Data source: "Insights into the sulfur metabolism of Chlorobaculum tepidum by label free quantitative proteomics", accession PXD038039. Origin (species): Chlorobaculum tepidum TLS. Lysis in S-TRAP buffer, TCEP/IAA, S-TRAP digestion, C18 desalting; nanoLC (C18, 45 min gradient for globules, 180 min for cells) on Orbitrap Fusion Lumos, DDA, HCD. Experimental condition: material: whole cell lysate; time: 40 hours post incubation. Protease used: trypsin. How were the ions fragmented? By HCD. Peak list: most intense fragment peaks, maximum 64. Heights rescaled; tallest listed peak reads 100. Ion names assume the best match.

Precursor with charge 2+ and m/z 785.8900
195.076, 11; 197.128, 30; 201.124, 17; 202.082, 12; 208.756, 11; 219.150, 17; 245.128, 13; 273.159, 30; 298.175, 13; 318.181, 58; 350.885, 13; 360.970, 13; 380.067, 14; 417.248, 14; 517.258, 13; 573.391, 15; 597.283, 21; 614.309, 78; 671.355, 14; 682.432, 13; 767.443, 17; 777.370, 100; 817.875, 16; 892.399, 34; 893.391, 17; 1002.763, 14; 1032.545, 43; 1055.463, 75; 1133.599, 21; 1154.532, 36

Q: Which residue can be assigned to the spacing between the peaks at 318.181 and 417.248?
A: The peaks are 99.067 apart, matching valine (V) with residue mass 99.068.

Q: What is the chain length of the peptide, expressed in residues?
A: 14 amino acid residues.

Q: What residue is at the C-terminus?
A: R = arginine.

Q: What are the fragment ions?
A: b3 at 318.181, b4 at 417.248, y5 at 517.258, y6-NH3 at 597.283, y6 at 614.309, y7 at 777.370, y8 at 892.399, y9 at 1055.463, y10 at 1154.532

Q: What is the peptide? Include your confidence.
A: VAFVVYDYPPGMGR (99%)

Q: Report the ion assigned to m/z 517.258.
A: The peak at m/z 517.258 is the ion y5, which here means the last 5 residues (PGMGR), charge 1+.

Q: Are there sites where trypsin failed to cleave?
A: No, none.

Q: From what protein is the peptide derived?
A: magnesium chelatase (CT1955, H2VFJ5), residues 435 to 448.